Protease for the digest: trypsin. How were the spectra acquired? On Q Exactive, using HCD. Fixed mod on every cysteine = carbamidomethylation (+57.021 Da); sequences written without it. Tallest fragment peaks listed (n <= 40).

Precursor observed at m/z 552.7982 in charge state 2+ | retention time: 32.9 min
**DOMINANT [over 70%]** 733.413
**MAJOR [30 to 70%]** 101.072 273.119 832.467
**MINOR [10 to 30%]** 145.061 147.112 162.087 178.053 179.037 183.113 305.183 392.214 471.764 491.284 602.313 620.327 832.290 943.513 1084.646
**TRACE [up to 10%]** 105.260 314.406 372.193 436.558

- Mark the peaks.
  immonium Q = 101.072, b2 = 145.061, y1 = 147.112, b3 = 273.119, y3 = 305.183, b4 = 372.193, y4 = 392.214, y9-H2O 2+ = 471.764, y5 = 491.284, y6-H2O = 602.313, y6 = 620.327, y7 = 733.413, y8 = 832.467, y9-NH3 = 943.513

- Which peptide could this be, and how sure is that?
  SGQVLEVSGTK (prob. 0.99)

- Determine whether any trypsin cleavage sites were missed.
  It has none.

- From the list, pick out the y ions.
  y1, y3, y4, y5, y6, y7 and y8.

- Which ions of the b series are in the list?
  b2, b3 and b4.